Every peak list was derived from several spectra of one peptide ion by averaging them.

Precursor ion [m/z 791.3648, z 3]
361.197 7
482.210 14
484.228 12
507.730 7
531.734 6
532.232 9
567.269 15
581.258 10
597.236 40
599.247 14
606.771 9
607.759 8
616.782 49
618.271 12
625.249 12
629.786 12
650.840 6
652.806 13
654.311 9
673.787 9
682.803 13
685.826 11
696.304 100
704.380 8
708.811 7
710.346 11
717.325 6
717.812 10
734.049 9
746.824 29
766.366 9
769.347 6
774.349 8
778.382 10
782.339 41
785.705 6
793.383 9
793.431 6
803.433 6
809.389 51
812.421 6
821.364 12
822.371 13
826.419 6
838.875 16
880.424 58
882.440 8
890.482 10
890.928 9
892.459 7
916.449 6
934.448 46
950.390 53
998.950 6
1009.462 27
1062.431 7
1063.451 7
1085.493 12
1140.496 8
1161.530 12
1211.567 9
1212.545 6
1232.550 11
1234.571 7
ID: FGATYHQQEVAMEALVDFC(cam)R (highly likely)
Mods: carbamidomethylation on C19
Calculated mass: 2371.0725 Da
Backbone bonds with an ion: 9 of 19
Fragment ions: 482.210 (y3), 597.236 (y4), 696.304 (y5), 809.389 (y6), 880.424 (y7), 1009.462 (y8), 1140.496 (y9), 1211.567 (y10), 1062.431 (b9), 531.734 (b9²⁺), 1161.530 (b10), 581.258 (b10²⁺), 1232.550 (b11), 616.782 (b11²⁺), 746.824 (b13²⁺), 782.339 (b14²⁺), 838.875 (b15²⁺), 607.759 (b11-H2O²⁺), 673.787 (b12-NH3²⁺), 1063.451 (b9 isotope)

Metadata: Species: Zea mays. Fragmentation = CID.